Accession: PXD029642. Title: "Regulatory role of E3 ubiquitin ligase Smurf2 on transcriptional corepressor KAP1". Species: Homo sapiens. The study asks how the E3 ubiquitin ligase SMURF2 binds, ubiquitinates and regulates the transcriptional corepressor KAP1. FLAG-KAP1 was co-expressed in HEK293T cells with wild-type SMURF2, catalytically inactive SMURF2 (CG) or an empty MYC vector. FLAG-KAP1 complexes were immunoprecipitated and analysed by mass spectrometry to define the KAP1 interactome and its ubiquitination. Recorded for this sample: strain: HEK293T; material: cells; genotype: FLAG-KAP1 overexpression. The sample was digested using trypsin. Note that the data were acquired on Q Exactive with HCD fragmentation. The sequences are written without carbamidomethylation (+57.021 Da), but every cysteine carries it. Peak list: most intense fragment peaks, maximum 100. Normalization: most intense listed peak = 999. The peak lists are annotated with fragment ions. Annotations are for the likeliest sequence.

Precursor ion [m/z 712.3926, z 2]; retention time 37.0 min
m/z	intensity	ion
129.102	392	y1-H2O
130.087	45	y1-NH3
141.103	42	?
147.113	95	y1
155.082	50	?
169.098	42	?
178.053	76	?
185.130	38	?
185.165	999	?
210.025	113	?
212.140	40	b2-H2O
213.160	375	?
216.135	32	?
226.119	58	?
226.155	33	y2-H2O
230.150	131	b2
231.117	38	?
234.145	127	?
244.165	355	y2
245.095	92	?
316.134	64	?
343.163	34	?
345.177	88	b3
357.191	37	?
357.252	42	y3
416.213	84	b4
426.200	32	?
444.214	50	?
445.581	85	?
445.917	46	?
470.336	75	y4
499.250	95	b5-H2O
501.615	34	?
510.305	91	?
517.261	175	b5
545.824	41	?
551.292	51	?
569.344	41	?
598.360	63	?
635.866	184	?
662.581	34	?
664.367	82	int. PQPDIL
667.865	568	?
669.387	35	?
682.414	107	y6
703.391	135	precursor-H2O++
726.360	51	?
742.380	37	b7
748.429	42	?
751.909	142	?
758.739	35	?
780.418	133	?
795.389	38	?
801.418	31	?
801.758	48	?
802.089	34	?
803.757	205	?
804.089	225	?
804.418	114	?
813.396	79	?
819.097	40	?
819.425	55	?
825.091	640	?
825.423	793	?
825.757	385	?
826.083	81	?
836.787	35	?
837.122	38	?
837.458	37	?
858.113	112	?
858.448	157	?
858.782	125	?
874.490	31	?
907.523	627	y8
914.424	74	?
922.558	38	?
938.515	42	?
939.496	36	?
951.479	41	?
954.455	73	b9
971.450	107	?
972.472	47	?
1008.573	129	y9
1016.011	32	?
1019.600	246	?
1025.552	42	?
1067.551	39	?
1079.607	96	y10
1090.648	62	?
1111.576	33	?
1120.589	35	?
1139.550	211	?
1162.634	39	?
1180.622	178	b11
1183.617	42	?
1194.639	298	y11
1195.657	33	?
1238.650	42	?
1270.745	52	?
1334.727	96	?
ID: TKDATPQPDILPK
Reliability: 99%
Alternatives: -
Modified residues: none
Molecular formula: C63H106N16O21
Calculated mass: 1422.7718 Da
Bonds covered: 9 of 12
Stretches of unproven order: T1-K2, P6-Q7, P8-D9